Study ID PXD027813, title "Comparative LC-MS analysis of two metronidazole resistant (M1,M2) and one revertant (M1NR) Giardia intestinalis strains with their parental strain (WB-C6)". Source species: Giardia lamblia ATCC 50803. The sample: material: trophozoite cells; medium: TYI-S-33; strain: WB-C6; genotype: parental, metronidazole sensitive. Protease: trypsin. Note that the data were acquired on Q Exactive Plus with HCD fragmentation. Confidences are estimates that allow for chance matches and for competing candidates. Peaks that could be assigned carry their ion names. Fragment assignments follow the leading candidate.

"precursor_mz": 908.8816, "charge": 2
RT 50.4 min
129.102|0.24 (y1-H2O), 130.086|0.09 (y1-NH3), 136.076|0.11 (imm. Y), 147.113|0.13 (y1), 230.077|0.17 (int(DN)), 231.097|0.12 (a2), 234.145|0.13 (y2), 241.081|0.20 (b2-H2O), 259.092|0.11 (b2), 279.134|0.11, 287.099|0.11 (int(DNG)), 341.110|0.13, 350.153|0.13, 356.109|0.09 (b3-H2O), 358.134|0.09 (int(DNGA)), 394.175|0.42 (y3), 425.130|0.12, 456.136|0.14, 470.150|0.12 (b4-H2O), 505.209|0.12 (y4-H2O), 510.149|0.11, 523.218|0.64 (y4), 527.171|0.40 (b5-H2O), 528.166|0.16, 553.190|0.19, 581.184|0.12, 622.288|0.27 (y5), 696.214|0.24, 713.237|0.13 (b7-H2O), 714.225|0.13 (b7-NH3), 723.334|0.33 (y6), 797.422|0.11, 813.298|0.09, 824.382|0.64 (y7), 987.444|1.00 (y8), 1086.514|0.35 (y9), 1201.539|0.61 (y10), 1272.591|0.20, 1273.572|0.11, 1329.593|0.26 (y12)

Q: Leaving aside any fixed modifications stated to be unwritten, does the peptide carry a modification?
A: Yes, carbamidomethylation on C14.

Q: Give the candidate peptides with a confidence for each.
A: EEDNGADVYTTVEC[Carbamidomethyl]SK
Confidence: secure, 99%
Close rivals: none close

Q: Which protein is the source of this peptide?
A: VID27 cytoplasmic protein (GL50803_0013914, A0A644F483, Giardia intestinalis), residues 77 to 92.

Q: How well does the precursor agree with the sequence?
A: Against the calculated m/z of 908.8807, the error is +1.0 ppm.